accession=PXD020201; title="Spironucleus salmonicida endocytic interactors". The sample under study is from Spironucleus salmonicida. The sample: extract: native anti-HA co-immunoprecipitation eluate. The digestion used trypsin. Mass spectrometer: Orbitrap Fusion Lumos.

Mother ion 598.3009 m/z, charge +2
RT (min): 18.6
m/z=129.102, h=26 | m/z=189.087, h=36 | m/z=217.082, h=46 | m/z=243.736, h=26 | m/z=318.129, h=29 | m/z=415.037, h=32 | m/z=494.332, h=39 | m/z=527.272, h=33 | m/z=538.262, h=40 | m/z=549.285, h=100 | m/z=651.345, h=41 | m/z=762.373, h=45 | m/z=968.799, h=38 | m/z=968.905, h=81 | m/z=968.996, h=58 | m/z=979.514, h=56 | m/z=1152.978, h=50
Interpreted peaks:
m/z 538.262: y4
m/z 651.345: y5
m/z 979.514: y8
m/z 217.082: b2
m/z 318.129: b3
m/z 129.102: y1-H2O
m/z 762.373: y6-NH3
m/z 189.087: a2
Call: SETVQLYNNK (90%)
Molecular formula: C51H82N14O19 | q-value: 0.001 | Precursor neutral mass: 1194.587 Da